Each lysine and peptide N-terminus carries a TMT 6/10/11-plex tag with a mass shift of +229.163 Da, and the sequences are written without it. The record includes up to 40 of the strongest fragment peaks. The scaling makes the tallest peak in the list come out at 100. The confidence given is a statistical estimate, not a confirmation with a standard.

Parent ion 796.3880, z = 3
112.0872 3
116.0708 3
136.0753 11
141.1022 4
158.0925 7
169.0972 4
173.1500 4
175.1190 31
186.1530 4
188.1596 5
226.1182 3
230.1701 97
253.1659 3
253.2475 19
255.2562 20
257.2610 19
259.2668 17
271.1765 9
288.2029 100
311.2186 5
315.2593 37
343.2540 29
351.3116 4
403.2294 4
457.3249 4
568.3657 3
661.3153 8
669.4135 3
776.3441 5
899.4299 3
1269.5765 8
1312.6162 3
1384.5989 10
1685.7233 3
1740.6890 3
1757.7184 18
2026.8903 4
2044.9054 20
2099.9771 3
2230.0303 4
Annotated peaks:
175.1190  y1 +R
288.2029  y2 +L
403.2294  y3 +D
661.3153  y5 +EE
776.3441  y6 +D
2044.9054  y18
343.2540  b1 +I
568.3657  b4 +PAG
669.4135  b5 +T
158.0925  y1-NH3
271.1765  y2-NH3
2026.8903  y18-H2O
315.2593  a1
141.1022  int. PA-CO
169.0972  int. PA
226.1182  int. PAG
112.0872  imm. R-NH3
136.0753  imm. Y
230.1701  tag ion
Sequence: IPAGTTSYLVNQDDEEDLR + a sodium ion in place of a proton (+21.982 Da) (site open), probability 0.20; else LPAGTTSYLVNQDDEEDLR plus a sodium ion in place of a proton (+21.982 Da), site not determined, probability 0.20
Neutral mass: 2386.142 Da

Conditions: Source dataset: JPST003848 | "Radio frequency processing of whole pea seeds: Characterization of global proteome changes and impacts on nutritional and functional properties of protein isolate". Derived from Lathyrus oleraceus subsp. oleraceus. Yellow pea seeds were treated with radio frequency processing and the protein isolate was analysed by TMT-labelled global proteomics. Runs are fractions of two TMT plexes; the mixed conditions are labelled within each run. Sample details: material: seed protein isolate. The protein sample was treated with trypsin for digestion. Acquisition instrument: Q Exactive.